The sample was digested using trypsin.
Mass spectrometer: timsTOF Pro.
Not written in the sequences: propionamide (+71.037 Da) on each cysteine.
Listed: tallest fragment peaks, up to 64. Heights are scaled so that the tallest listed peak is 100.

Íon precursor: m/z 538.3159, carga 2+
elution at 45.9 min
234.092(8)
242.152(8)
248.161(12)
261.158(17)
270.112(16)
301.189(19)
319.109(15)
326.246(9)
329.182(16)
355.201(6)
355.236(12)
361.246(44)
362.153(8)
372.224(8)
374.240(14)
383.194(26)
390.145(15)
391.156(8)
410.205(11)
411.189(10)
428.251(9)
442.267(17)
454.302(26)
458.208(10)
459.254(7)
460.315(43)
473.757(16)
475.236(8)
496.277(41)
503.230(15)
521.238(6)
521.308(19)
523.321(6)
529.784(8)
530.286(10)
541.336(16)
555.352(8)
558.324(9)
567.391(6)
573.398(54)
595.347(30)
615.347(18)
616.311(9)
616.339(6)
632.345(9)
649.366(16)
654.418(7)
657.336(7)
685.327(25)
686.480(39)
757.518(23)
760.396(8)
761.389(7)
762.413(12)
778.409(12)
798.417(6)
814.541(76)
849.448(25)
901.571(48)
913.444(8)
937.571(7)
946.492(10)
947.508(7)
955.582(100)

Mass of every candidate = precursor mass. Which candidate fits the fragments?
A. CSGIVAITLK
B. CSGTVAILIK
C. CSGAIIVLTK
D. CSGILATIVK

CSGAIIVLTK, labeled C. Matched ions (b and y): 5 for A, 4 for B, 12 for C and 6 for D.

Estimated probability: 99%
What each peak is: y2+ +TK at 248.161; y3+ +L at 361.246; y4+ +V at 460.315; y5+ +I at 573.398; y6+ +I at 686.480; y7+ +A at 757.518; y8+ +G at 814.541; y9+ +S at 901.571; b3+ +CSG at 319.109; b4+ +A at 390.145; b5+ +I at 503.230; b6+ +I at 616.311; a2+ at 234.092; a4+ at 362.153; a5+ at 475.236; int. GAI at 242.152; int. IIV at 326.246; int. SGAI at 329.182; int. GAII at 355.236